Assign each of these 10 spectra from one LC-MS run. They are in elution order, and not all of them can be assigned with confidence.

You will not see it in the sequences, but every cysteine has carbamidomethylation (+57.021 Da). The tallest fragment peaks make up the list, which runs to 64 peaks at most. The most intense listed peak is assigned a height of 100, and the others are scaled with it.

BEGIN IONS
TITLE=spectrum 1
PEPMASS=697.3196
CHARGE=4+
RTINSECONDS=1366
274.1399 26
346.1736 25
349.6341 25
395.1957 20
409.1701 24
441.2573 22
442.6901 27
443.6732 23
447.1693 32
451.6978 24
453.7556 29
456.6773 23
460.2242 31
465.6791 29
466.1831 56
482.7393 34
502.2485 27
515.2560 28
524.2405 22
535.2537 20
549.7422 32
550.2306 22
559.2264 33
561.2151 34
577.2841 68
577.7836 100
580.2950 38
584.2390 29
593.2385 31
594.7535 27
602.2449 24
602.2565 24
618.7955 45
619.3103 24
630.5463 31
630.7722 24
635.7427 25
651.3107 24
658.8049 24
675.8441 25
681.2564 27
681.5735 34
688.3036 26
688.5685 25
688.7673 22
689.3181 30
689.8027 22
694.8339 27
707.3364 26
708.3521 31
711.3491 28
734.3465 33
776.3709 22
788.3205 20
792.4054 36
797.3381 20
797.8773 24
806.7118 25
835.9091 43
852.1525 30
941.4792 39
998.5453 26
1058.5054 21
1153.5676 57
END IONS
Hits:
1. TMHGHDHNVSSVAIM(ox)PN(deam)GDHIVSASR	0.50
2. anything else	0.50
Measured neutral mass: 2785.249 Da
Fragment assignments:
mz,ion
274.14,int. VSS
409.17,b4-H2O
456.68,b8-H2O 2+
465.68,b8 2+
550.23,b10-NH3 2+
577.28,y11 2+
593.24,b11-H2O 2+
602.26,b11 2+
707.34,y13 2+
734.35,y14-NH3 2+
792.41,y15 2+
835.91,y16 2+
941.48,y9
1153.57,y11

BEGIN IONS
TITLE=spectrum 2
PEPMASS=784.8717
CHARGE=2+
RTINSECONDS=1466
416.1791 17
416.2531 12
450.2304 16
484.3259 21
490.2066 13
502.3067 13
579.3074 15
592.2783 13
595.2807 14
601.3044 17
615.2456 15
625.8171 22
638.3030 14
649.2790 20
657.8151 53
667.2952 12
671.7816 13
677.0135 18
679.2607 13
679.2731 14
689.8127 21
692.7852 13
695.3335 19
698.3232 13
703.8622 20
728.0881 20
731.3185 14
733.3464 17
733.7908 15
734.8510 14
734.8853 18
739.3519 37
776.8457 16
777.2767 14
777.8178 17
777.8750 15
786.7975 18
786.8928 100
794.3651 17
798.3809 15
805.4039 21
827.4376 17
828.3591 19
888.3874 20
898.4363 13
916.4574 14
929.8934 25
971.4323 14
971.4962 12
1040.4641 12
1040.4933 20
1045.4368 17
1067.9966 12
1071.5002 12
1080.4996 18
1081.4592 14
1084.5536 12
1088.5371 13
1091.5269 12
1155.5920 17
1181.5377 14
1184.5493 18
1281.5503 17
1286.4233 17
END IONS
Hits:
1. VNDSLSDVTSTTSSR	0.85
2. anything else	0.15
Matched intensity: 10% | Species: Homo sapiens | Measured neutral mass: 1567.729 Da | Specificity: one end was not made by the enzyme
Fragment assignments:
mz,ion
416.18,b4
450.23,y4
638.30,y6
731.32,b7
739.35,y7
1040.49,y10

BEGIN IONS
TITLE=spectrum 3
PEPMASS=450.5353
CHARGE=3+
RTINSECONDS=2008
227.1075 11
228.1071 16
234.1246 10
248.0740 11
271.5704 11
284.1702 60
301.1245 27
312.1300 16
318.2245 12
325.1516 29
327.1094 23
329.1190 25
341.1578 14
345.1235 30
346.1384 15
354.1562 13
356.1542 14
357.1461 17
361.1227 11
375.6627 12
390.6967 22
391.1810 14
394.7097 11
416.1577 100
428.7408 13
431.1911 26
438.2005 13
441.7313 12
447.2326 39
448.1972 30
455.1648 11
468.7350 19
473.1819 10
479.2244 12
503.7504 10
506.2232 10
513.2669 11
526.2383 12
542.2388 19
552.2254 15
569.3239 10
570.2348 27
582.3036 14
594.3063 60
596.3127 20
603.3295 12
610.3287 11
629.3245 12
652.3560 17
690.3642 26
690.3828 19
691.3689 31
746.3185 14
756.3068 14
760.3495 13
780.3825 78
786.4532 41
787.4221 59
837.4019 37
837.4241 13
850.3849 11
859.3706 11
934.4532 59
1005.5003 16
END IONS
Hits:
1. PSCAPGWFYHK	0.99
Matched intensity: 46% | Species: Homo sapiens | Measured neutral mass: 1348.584 Da
Fragment assignments:
mz,ion
284.17,y2
327.11,b3-H2O
341.16,int. PGW
345.12,b3
390.70,y5 2+
416.16,b4
447.23,y3
448.20,int. FYH
542.24,a6
552.23,b6-H2O
570.23,b6
594.31,y4
756.31,b7
780.38,y5
837.40,y6
934.45,y7
1005.50,y8

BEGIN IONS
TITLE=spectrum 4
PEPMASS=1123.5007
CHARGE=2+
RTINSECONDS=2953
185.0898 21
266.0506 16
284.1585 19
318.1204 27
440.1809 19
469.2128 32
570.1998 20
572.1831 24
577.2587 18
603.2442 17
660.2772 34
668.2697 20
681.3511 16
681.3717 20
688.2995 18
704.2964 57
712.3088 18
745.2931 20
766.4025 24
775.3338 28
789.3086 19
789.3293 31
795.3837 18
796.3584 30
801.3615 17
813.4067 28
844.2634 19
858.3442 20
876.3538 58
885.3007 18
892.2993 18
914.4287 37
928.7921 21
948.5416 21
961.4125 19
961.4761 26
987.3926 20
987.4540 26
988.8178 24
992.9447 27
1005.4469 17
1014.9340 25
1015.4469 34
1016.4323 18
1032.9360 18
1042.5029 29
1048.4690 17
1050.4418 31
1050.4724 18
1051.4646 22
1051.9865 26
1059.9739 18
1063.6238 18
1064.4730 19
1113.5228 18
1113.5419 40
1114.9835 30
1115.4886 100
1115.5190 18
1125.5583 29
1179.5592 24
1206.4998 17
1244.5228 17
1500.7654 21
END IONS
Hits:
1. TNISDEESEQATEMLVHNAQ	0.85
2. anything else	0.15
Matched intensity: 25% | Species: Homo sapiens | Measured neutral mass: 2244.987 Da | Specificity: one end was not made by the enzyme
Fragment assignments:
mz,ion
469.21,y4
660.28,b6
681.37,y6
789.33,b7
795.38,y7-NH3
858.34,b8-H2O
876.35,b8
987.39,b9-H2O
1014.93,b18 2+
1042.50,y9
1050.47,b19 2+
1064.47,y19-NH3 2+
1113.54,y10
1114.98,precursor-NH3 2+

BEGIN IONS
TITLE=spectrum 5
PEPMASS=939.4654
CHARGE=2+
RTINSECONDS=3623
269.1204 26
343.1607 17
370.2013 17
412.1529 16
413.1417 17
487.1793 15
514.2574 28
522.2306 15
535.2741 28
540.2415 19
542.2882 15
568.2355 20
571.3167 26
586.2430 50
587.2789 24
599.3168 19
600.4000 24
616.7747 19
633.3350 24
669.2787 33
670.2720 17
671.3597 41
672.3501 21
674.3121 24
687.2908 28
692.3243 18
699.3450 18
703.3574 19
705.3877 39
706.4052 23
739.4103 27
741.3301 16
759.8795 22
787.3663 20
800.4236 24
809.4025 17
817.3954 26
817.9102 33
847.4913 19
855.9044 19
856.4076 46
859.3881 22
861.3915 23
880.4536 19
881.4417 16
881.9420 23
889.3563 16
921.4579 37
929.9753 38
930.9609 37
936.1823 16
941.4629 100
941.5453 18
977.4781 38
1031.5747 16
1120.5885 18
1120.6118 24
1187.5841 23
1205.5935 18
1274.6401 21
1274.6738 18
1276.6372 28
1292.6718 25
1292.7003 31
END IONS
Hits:
1. EGGAN(deam)GVTATNTVSGLMGLK	0.60
2. anything else	0.40
Measured neutral mass: 1876.916 Da
Fragment assignments:
mz,ion
343.16,int. AN(deam)GV
412.15,b5-H2O
487.18,b6
568.24,b7-H2O
586.24,b7
669.28,b8-H2O
670.27,b8-NH3
687.29,b8
705.39,y7
809.40,y17-NH3 2+
817.91,y17 2+
859.39,b10
930.96,precursor-NH3 2+
1120.61,y11
1274.67,y13-H2O
1292.70,y13

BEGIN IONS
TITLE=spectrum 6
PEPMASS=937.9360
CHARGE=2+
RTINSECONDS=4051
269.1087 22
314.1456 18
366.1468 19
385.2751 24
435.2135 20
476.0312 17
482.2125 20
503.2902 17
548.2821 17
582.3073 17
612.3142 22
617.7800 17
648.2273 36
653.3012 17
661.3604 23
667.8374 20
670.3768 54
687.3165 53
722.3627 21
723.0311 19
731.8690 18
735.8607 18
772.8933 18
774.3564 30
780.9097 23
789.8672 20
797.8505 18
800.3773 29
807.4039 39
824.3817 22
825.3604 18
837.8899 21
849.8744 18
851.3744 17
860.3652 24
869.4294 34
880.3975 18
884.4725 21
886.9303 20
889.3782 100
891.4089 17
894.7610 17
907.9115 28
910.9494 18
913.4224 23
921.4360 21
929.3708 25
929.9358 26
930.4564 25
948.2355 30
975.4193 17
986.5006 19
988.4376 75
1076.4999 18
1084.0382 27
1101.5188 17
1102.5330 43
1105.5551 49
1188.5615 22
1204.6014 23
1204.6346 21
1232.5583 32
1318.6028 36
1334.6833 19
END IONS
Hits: unassigned
Measured neutral mass: 1873.857 Da

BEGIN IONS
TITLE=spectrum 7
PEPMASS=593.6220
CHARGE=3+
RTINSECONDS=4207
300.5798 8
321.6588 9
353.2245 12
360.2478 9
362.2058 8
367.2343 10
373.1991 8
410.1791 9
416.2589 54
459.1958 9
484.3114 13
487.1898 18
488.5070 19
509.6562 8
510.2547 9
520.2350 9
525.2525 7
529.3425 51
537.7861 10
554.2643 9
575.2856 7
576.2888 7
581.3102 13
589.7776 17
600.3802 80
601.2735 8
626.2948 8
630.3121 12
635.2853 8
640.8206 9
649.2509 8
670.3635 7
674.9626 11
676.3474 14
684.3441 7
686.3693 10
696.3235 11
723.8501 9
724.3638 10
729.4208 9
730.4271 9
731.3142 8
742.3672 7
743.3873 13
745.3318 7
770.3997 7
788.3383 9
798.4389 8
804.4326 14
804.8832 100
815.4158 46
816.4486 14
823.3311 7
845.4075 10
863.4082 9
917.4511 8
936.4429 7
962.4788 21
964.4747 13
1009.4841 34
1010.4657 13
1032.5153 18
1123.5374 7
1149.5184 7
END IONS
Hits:
1. AVYGEHIFWTDWVR	0.70
2. anything else	0.30
Measured neutral mass: 1777.844 Da
Fragment assignments:
mz,ion
487.19,int. YGEH
520.24,b5
575.29,y4
630.31,y9 2+
676.35,y5
804.88,y12 2+
845.41,y6-NH3
917.45,b8
1009.48,y7

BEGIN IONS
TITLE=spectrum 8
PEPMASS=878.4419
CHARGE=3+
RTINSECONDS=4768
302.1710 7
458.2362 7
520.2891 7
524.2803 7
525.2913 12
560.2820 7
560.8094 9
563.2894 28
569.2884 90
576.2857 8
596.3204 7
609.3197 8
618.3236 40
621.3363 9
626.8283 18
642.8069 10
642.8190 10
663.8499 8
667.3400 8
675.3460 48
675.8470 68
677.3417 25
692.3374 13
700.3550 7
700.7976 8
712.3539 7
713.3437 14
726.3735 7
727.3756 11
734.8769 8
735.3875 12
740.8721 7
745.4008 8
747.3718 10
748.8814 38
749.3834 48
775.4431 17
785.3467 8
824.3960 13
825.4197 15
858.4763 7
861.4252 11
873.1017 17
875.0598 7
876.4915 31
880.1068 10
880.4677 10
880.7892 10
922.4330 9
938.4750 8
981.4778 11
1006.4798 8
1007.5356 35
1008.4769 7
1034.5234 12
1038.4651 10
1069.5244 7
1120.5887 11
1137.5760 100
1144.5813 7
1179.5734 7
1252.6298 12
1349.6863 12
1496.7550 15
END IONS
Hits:
1. AALPSHVVTMLDNFPTNLHPMSQL	0.90
Matched intensity: 61% | Species: Homo sapiens | Measured neutral mass: 2632.304 Da | Specificity: one end was not made by the enzyme
Fragment assignments:
mz,ion
520.29,int. PSHVV
560.28,y10-H2O 2+
560.81,b11 2+
563.29,int. PTNLH
569.29,y10 2+
609.32,b12-H2O 2+
618.32,b12 2+
621.34,int. PSHVVT
642.82,y11 2+
675.35,b13 2+
675.85,b13 2+ iso1
748.88,b14 2+
749.38,b14 2+ iso1
775.44,b8
825.42,y7
858.48,b9-H2O
876.49,b9
922.43,y8-NH3
1007.54,b10
1137.58,y10
1349.69,b13
1496.76,b14

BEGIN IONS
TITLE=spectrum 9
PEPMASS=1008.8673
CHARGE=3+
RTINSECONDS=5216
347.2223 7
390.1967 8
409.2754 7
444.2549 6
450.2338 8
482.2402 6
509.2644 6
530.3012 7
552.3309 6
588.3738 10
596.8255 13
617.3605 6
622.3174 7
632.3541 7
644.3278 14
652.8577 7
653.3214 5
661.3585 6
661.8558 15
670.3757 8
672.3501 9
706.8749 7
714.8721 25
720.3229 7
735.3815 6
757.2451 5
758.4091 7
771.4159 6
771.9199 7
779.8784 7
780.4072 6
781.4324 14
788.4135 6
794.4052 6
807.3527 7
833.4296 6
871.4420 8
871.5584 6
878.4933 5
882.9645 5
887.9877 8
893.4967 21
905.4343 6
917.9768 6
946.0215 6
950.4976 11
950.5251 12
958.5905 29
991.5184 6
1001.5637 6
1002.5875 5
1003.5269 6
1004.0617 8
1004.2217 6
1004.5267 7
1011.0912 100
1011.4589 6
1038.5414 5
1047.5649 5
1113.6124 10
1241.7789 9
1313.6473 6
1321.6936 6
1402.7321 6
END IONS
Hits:
1. IGSHTVLELLEAGYLPVVIDNFHNAFR	0.90
Matched intensity: 16% | Species: Homo sapiens | Measured neutral mass: 3023.580 Da | Specificity: one end was not made by the enzyme
Fragment assignments:
mz,ion
596.83,b11 2+
632.35,b12 2+
644.33,y5
714.87,y12 2+
771.42,y13 2+
771.92,y13 2+ iso1
887.99,b17-H2O 2+
905.43,y7
950.53,b9

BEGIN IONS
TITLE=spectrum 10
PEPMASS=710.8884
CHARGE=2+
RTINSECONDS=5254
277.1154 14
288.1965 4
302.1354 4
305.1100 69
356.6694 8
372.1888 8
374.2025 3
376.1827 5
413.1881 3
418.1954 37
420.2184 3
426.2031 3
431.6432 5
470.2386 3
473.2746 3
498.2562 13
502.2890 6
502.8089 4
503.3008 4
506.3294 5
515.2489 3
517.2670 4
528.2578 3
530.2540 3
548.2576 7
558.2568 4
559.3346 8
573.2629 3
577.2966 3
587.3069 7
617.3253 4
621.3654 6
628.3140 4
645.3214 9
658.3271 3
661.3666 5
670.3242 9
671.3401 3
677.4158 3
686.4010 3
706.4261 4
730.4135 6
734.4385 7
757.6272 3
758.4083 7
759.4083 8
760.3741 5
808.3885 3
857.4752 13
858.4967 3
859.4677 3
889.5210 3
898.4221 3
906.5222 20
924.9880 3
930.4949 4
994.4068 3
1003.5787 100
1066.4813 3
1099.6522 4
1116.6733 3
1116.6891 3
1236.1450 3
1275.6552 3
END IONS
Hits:
1. (+26)-YDLPATIDFIVK	0.90
Matched intensity: 58% | Species: Homo sapiens | Measured neutral mass: 1419.762 Da
Fragment assignments:
mz,ion
277.12,a2
305.11,b2
376.18,int. IDF
418.20,b3
498.26,int. PATID
502.29,y9 2+
506.33,y4
515.25,b4
621.37,y5
645.32,int. PATIDF
734.44,y6
906.52,y8
1003.58,y9
1099.65,y10-NH3
1116.67,y10

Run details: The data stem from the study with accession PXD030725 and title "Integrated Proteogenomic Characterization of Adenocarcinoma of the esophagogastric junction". Organism of origin: Homo sapiens. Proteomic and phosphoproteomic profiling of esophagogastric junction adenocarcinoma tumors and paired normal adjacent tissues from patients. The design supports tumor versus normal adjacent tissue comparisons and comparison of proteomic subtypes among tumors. Experimental condition: material: esophagogastric junction tissue. Enzyme: trypsin. Measured on autoflex.